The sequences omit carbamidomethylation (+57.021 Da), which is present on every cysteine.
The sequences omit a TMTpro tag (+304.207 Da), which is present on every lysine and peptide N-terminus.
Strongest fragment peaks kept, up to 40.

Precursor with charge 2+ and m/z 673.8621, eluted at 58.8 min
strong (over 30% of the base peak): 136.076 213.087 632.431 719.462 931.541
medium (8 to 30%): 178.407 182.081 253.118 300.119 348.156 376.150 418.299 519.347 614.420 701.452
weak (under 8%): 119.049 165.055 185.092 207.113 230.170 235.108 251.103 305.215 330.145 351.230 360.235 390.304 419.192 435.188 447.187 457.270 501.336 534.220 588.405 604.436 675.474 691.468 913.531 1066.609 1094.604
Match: LTISPDYAY
Est. probability: 99%
Mods: only the fixed ones | Monoisotopic mass: 1345.7090 Da | Precursor mass error: +0.5 ppm | Explained intensity: 89% | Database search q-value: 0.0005 | Order not shown by the fragments: P5-D6
Peak annotations:
136.08  imm(Y)
182.08  y1
185.09  int. SP
213.09  int. PD
235.11  y2-H2O
253.12  y2
300.12  int. SPD
305.22  whole tag
376.15  int. PDY
390.30  a1
418.30  b1
447.19  int. PDYA
501.34  b2-H2O
519.35  b2
604.44  a3
614.42  b3-H2O
632.43  b3
691.47  a4
701.45  b4-H2O
719.46  b4
913.53  b6-H2O
931.54  b6
1066.61  a7
1094.60  b7

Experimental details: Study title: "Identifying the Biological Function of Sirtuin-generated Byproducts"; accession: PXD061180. The sample derives from Homo sapiens. Sample conditions: strain: HCT116; material: cell lysate; extract: soluble fraction after 48-58 °C heat gradient; multiplexed treatments: water control, O-acetyl-ADP-ribose, ADP-ribose, nicotinamide, NAD, AMP (1 mM each). Cleaved with trypsin. Peptides were fragmented with HCD and the spectra were recorded on Orbitrap Fusion Lumos.